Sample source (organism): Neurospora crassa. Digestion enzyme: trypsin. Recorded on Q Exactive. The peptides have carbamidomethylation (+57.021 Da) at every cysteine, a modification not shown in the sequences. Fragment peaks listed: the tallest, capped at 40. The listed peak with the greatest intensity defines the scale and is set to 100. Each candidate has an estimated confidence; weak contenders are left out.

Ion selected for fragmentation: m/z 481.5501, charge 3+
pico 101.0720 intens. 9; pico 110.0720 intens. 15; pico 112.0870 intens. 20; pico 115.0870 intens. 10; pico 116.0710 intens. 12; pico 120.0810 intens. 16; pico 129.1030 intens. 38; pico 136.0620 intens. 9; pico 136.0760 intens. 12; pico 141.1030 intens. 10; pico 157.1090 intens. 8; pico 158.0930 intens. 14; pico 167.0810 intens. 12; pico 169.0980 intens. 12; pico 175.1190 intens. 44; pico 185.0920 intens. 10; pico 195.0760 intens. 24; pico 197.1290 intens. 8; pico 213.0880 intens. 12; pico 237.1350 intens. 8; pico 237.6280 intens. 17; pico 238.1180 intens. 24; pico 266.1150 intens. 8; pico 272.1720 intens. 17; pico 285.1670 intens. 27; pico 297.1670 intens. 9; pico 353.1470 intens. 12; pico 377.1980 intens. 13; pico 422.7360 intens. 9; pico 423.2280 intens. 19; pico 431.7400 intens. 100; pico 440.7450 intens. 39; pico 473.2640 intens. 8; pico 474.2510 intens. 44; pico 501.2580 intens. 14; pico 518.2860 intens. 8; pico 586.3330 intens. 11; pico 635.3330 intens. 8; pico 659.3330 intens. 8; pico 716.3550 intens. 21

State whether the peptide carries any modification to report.
Yes (phosphorylation on S3).

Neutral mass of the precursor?
M = (m/z − 1.00728) × 3 = 1441.628 Da.

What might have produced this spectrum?
RQS(ph)FQGGGAPAMR (0.99)

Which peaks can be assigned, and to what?
175.1190	y1
474.2510	y4
285.1670	b2
716.3550	y8
112.0870	imm. R-NH3
237.6280	y4(2+)
120.0810	imm. F
501.2580	b4-H3PO4
158.0930	y1-NH3
377.1980	y3
101.0720	imm. Q
157.1090	y1-H2O
659.3330	y7

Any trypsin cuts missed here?
1, C-terminal to R1.

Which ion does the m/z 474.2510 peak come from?
mz=474.2510; ion=y4; description=the last 4 residues (PAMR), charge 1+

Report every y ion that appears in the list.
y1, y3, y4, y7 and y8.